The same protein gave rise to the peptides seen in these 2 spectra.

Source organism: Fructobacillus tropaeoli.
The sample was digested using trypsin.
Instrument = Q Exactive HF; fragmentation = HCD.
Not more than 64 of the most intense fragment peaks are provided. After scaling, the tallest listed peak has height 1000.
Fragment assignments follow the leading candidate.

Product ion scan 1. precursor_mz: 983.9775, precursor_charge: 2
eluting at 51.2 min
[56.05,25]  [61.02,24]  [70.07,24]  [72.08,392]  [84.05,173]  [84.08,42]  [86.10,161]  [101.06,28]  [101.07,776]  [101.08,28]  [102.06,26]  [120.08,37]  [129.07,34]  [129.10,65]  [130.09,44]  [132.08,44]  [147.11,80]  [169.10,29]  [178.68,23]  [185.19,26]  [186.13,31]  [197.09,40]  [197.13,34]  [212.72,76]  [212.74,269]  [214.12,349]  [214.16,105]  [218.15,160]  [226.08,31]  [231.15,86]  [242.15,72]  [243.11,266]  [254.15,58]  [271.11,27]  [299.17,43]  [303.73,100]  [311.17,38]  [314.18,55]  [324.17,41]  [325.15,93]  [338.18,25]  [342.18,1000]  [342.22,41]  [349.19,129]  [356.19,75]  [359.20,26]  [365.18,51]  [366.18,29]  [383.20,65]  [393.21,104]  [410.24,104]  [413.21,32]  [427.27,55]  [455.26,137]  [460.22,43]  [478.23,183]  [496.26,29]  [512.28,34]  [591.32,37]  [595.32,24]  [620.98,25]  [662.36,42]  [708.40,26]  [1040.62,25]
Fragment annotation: 147.11 [y1], 218.15 [y2], 349.19 [y3], 478.23 [y4], 591.32 [y5], 662.36 [y6], 214.12 [b2], 342.18 [b3], 455.26 [b4], 512.28 [b5], 129.10 [y1-H2O], 130.09 [y1-NH3], 460.22 [y4-H2O], 197.09 [b2-NH3], 324.17 [b3-H2O], 325.15 [b3-NH3], 595.32 [b6-H2O], 708.40 [b7-H2O], 186.13 [a2], 314.18 [a3], 427.27 [a4], 214.16 [internal QI-CO], 242.15 [internal QI], 243.11 [internal NQ], 299.17 [internal QIG], 356.19 [internal NQI], 413.21 [internal NQIG], 72.08 [imm. V], 84.05 [imm. E-H2O], 84.08 [imm. K-NH3], 86.10 [imm. L/I], 101.07 [imm. Q], 102.06 [imm. E]
Interpretation: VNQIGTLSETM[Oxidation]DAIEMAK, 0.99

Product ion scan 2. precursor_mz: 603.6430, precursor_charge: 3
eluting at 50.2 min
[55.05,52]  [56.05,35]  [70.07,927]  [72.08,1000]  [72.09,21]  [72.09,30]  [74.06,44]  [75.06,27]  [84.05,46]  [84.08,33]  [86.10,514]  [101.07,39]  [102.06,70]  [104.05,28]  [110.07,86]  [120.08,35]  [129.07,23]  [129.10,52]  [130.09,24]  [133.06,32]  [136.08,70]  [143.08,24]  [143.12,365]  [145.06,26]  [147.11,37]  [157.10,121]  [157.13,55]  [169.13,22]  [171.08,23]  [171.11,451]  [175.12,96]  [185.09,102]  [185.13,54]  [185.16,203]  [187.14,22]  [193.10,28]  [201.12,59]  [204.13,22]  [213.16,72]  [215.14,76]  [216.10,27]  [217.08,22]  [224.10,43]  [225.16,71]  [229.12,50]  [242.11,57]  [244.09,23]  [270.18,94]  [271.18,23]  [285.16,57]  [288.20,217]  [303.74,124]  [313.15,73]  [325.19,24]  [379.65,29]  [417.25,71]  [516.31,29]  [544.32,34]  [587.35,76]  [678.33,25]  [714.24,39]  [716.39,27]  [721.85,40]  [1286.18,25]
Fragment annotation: 175.12 [y1], 288.20 [y2], 417.25 [y3], 516.31 [y4], 587.35 [y5], 716.39 [y6], 678.33 [y13++], 721.85 [y14++], 171.11 [b2], 270.18 [b3], 271.18 [y2-NH3], 143.12 [a2], 101.07 [internal GA-CO], 129.07 [internal GA], 145.06 [internal SG], 157.10 [internal PS-CO], 185.09 [internal PS], 185.16 [internal IV-CO], 201.12 [internal VE-CO], 213.16 [internal IV], 216.10 [internal SGA], 224.10 [internal PSG-H2O], 229.12 [internal VE], 242.11 [internal PSG], 313.15 [internal PSGA], 70.07 [imm. P], 72.08 [imm. V], 74.06 [imm. T], 84.05 [imm. E-H2O], 86.10 [imm. L/I], 102.06 [imm. E], 110.07 [imm. H]
Interpretation: GIVPSGASTGEHEAVELR, 0.99

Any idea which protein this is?
Enolase (eno, A0A3F3HFR4).

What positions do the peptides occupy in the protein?
GIVPSGASTGEHEAVELR (35-52), VNQIGTLSETMDAIEMAK (342-359).

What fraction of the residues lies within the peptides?
The peptides include 36 of the 441 residues of the protein (8%).